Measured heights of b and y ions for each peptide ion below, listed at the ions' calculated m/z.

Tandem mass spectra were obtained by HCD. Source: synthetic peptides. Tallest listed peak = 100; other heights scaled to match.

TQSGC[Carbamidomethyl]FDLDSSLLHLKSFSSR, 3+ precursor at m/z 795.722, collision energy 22
  175.119 = 1 = y1
  230.114 = 65 = b2
  317.146 = 10 = b3
  374.167 = 3 = b4
  481.264 = 3 = y8^2
  496.251 = 1 = y4
  534.198 = 3 = b5
  537.806 = 1 = y9^2
  583.283 = 2 = y5
  637.864 = 1 = y11^2
  681.266 = 1 = b6
  681.380 = 5 = y12^2
  711.378 = 2 = y6
  738.894 = 6 = y13^2
  795.436 = 76 = y14^2
  824.462 = 2 = y7
  837.893 = 1 = b15^2
  852.949 = 13 = y15^2
  926.484 = 15 = y16^2
  961.521 = 1 = y8
  1006.499 = 8 = y17^2
  1035.010 = 19 = y18^2
  1078.526 = 100 = y19^2
  1361.754 = 1 = y12

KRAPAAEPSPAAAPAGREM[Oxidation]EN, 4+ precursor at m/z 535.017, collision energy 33
  133.061 = 11 = y1
  262.103 = 1 = y2
  262.669 = 1 = b5^2
  285.203 = 1 = b2
  298.187 = 1 = b6^2
  303.503 = 1 = b9^3
  335.854 = 2 = b10^3
  356.240 = 1 = b3
  359.533 = 2 = b11^3
  362.709 = 5 = b7^2
  383.212 = 3 = b12^3
  406.891 = 2 = b13^3
  409.139 = 1 = y3
  411.235 = 5 = b8^2
  411.674 = 1 = y7^2
  454.751 = 36 = b9^2
  460.201 = 100 = y8^2
  495.719 = 5 = y9^2
  503.277 = 6 = b10^2
  524.330 = 2 = b5
  538.796 = 82 = b11^2
  574.315 = 79 = b12^2
  595.367 = 5 = b6
  609.833 = 33 = b13^2
  615.283 = 1 = y12^2
  694.282 = 1 = y5
  724.410 = 14 = b7
  751.304 = 12 = y6
  821.463 = 1 = b8
  822.341 = 14 = y7
  908.495 = 5 = b9
  919.394 = 35 = y8
  990.431 = 2 = y9
  1005.548 = 1 = b10
  1061.468 = 1 = y10

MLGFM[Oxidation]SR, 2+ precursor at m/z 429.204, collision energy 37
  175.119 = 36 = y1
  262.151 = 23 = y2
  278.631 = 2 = y4^2
  302.153 = 8 = b3
  409.186 = 11 = y3
  449.222 = 4 = b4
  556.255 = 11 = y4
  596.257 = 4 = b5
  613.276 = 100 = y5
  726.360 = 20 = y6

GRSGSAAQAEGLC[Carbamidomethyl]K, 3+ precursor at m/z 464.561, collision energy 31
  147.113 = 8 = y1
  214.130 = 2 = b2
  258.630 = 6 = b6^2
  294.148 = 21 = b7^2
  307.143 = 46 = y2
  358.178 = 12 = b8^2
  358.183 = 12 = b4
  393.696 = 5 = b9^2
  420.228 = 7 = y3
  445.215 = 11 = b5
  477.249 = 54 = y4
  516.253 = 100 = b6
  587.290 = 71 = b7
  606.292 = 42 = y5
  677.329 = 77 = y6
  715.348 = 27 = b8
  786.385 = 8 = b9
  805.387 = 11 = y7
  972.449 = 1 = b11

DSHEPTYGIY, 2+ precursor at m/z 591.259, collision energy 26
  182.081 = 61 = y1
  203.066 = 1 = b2
  295.165 = 7 = y2
  340.125 = 2 = b3
  352.187 = 2 = y3
  415.669 = 1 = b7^2
  444.180 = 13 = b8^2
  469.168 = 23 = b4
  500.722 = 4 = b9^2
  515.250 = 1 = y4
  566.221 = 1 = b5
  667.268 = 5 = b6
  713.350 = 1 = y6
  830.332 = 9 = b7
  887.353 = 100 = b8
  1000.437 = 50 = b9

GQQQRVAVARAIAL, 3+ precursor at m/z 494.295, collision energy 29
  132.102 = 14 = y1
  186.087 = 16 = b2
  203.139 = 9 = y2
  299.656 = 5 = b5^2
  314.146 = 1 = b3
  349.191 = 2 = b6^2
  384.709 = 2 = b7^2
  434.243 = 1 = b8^2
  520.340 = 7 = y10^2
  543.361 = 2 = y5
  547.812 = 3 = b10^2
  583.331 = 8 = b11^2
  584.370 = 23 = y11^2
  598.306 = 4 = b5
  614.398 = 14 = y6
  639.873 = 29 = b12^2
  648.399 = 100 = y12^2
  675.392 = 28 = b13^2
  697.374 = 1 = b6
  713.467 = 20 = y7
  768.411 = 3 = b7
  784.504 = 13 = y8
  883.572 = 2 = y9